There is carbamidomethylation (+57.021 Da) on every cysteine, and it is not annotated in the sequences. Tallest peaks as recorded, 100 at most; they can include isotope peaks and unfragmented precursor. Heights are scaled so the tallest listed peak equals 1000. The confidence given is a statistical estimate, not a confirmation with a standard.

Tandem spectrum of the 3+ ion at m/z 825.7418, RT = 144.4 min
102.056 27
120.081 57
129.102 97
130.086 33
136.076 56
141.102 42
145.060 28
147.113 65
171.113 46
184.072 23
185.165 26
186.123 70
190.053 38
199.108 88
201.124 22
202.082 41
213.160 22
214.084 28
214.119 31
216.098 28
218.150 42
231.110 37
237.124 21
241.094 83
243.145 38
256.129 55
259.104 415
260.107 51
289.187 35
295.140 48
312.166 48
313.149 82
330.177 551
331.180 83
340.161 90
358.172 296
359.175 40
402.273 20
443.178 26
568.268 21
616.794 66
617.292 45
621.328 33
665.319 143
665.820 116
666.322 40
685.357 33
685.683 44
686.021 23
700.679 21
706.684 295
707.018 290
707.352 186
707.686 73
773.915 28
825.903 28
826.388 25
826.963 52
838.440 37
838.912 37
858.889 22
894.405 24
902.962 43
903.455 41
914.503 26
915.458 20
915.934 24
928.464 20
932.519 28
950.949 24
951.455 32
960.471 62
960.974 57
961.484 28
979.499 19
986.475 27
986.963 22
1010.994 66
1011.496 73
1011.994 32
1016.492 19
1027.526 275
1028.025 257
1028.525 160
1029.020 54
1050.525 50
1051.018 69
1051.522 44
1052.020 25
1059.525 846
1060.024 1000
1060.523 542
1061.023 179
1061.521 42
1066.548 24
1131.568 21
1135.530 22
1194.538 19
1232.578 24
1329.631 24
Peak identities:
| m/z | ion |
|---|---|
| 147.113 | y1 |
| 218.150 | y2 |
| 289.187 | y3 |
| 402.273 | y4 |
| 773.915 | y14++ |
| 838.440 | y15++ |
| 902.962 | y16++ |
| 960.471 | y17++ |
| 1010.994 | y18++ |
| 1059.525 | y19++ |
| 145.060 | b2 |
| 202.082 | b3 |
| 259.104 | b4 |
| 358.172 | b5 |
| 129.102 | y1-H2O |
| 130.086 | y1-NH3 |
| 201.124 | y2-NH3 |
| 1027.526 | y19-CH4SO++ |
| 1050.525 | y19-H2O++ |
| 184.072 | b3-H2O |
| 241.094 | b4-H2O |
| 340.161 | b5-H2O |
| 231.110 | a4 |
| 330.177 | a5 |
| 171.113 | internal GL |
| 199.108 | internal PT |
| 214.119 | internal GGV |
| 443.178 | internal PTDE |
| 102.056 | immonium E |
| 260.107 | b4 isotope |
| 331.180 | a5 isotope |
| 359.175 | b5 isotope |
| 960.974 | y17++ isotope |
| 961.484 | y17++ 2nd isotope |
| 1011.496 | y18++ isotope |
| 1011.994 | y18++ 2nd isotope |
| 1028.025 | y19-CH4SO++ isotope |
| 1028.525 | y19-CH4SO++ 2nd isotope |
| 1029.020 | y19-CH4SO++ 3rd isotope |
| 1051.018 | y19-H2O++ isotope |
| 1051.522 | y19-H2O++ 2nd isotope |
| 1052.020 | y19-H2O++ 3rd isotope |
| 1060.024 | y19++ isotope |
| 1060.523 | y19++ 2nd isotope |
| 1061.023 | y19++ 3rd isotope |
Interpretation: SGGGVPTDEEQATGLEREIM(+15.99)LAAK (confidence 99%)
Modified residues: oxidation on M20 | Monoisotopic mass: 2474.1959 Da | Precursor mass error: +3.1 ppm | Source protein: Cytochrome c oxidase subunit 5B, mitochondrial (COX5B, P10606) | Residues: 33-56 | Neutral mass: 2474.204 Da | Residues whose order the peaks leave open: S1-G2, Q11-M20

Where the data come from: The specimen is from Homo sapiens. The sample: material: colorectal tissue, microdissected cells (FFPE); clinical group: adenoma. MS2 fragmentation method: HCD.